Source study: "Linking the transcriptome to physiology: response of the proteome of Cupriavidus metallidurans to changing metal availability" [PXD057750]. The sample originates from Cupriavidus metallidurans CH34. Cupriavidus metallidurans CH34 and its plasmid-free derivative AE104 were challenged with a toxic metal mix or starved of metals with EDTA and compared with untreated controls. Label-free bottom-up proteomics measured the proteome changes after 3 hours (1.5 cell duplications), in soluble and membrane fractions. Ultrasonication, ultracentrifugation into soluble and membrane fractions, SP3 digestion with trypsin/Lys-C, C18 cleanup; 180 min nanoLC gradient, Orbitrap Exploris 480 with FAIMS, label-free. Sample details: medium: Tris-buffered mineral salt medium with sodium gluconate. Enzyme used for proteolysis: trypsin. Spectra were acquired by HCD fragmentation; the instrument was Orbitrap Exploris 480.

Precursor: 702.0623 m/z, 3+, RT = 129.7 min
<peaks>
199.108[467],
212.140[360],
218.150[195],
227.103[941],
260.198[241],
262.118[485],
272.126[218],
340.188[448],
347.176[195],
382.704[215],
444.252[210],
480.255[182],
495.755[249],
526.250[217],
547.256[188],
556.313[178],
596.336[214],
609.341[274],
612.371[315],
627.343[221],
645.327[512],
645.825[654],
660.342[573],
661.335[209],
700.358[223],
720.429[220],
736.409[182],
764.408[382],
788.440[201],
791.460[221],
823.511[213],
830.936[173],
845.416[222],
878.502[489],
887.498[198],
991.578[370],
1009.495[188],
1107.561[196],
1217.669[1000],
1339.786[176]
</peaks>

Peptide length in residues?
It has 19 residues.

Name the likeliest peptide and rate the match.
#1 M[+15.9949]KAEALKVPELSAFEALIK (prob. 0.99)

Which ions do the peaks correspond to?
260.198	y_2
720.429	y_6
791.460	y_7
878.502	y_8
991.578	y_9
1217.669	y_11
609.341	y_11++
347.176	b_3
547.256	b_5
660.342	b_6
788.440	b_7
887.498	b_8
444.252	b_8++
830.936	b_15++
212.140	b_2-CH4SO
272.126	internal AEA
340.188	internal PEL
645.327	internal PELSAF

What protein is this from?
Pyruvate dehydrogenase E1 component (aceE, Q1LP44), residues 473 to 491.